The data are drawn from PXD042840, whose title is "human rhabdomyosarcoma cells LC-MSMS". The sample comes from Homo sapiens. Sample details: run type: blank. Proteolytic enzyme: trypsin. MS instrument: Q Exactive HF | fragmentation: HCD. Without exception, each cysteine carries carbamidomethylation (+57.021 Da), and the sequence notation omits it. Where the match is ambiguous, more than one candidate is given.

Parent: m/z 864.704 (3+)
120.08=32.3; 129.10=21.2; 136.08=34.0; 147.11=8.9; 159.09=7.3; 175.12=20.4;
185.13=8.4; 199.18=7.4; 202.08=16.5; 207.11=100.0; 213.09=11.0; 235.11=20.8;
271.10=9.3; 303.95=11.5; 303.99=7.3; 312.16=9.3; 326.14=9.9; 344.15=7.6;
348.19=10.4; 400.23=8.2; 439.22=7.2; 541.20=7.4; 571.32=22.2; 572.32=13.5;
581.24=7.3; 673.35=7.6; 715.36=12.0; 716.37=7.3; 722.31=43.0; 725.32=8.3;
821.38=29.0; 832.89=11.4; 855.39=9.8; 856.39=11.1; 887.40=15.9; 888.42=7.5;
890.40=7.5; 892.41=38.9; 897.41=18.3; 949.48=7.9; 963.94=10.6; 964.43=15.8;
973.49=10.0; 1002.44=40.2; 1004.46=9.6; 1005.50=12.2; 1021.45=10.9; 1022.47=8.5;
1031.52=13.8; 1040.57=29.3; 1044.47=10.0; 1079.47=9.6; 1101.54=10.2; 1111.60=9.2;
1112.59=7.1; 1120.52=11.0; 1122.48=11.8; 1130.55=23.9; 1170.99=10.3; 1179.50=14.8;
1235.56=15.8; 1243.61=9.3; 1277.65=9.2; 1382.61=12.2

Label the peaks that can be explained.
175.12 (y1), 715.36 (y5), 887.40 (y7), 1002.44 (y8), 1243.61 (y10), 832.89 (y13(2+)), 890.40 (y14(2+)), 963.94 (y15(2+)), 1021.45 (y16(2+)), 1122.48 (y18(2+)), 1179.50 (y19(2+)), 235.11 (b2), 1170.99 (y19-NH3(2+)), 207.11 (a2), 541.20 (DFDY internal), 120.08 (F immonium), 136.08 (Y immonium), 964.43 (y15(2+)+i)

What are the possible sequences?
1) SFNSDDFDYEELKN[+0.9840]GDYVFMR (0.99)